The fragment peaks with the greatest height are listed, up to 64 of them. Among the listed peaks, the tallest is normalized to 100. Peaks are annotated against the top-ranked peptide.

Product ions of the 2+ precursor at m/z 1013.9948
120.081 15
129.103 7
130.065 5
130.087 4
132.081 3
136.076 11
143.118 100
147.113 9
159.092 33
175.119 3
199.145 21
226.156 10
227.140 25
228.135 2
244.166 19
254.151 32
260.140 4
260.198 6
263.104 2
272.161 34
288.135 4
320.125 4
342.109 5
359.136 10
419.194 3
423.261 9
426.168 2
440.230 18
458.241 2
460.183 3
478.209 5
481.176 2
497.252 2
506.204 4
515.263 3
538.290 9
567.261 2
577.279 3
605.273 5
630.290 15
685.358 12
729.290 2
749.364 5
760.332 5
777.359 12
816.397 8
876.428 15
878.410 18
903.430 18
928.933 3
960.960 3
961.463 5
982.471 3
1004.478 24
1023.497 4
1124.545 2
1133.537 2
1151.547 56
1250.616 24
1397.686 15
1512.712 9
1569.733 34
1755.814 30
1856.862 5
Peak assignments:
y1 +K	147.11
y2 +L	260.20
y3 +Y	423.26
y4 +D	538.29
y5 +F	685.36
y6 +M	816.40
y7 +S	903.43
y8 +T	1004.48
y9 +F	1151.55
y10 +V	1250.62
y11 +F	1397.69
y12 +D	1512.71
y13 +G	1569.73
y14 +W	1755.81
y14^2	878.41
y15 +T	1856.86
y15^2	928.93
b2 +(cam)-LT	272.16
b3 +W	458.24
b4 +G	515.26
b5 +D	630.29
b6 +F	777.36
b7 +V	876.43
b8 +F	1023.50
b9 +T	1124.55
y1-H2O	129.10
y1-NH3	130.09
y9-H2O	1133.54
b2-H2O	254.15
b3-H2O	440.23
b4-H2O	497.25
a1	143.12
a2	244.17
a6	749.36
int TW-CO	260.14
int DF	263.10
int TW	288.14
int GDF	320.13
int WGD	359.14
int GDFV	419.19
int FDY	426.17
int TWGD	460.18
int SMFD	481.18
int WGDF	506.20
Imm-F	120.08
Imm-Y	136.08
Imm-W	159.09
Ranked matches: {"(cam)-LTWGDFVFTSMFDYLK": "60%"}

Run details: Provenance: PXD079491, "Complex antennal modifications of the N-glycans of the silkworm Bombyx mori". Organism of origin: Bombyx mori. Digestion enzyme: trypsin. MS2 spectra: HCD, acquired on Q Exactive HF.